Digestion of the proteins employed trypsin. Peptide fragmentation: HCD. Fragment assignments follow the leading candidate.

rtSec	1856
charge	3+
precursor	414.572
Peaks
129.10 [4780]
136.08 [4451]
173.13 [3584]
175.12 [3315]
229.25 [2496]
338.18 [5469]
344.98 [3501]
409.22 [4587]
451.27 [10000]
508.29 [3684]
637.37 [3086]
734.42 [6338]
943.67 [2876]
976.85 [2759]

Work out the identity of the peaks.
175.12: y(1), 338.18: y(2), 451.27: y(3), 637.37: y(5), 734.42: y(6), 409.22: b(4), 508.29: b(5), 136.08: imm Y

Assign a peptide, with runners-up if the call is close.
ASLHVPSVLYR (confidence 0.99)

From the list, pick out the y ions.
y1, y2, y3, y5 and y6.

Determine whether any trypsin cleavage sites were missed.
Zero missed sites.

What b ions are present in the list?
b4 and b5.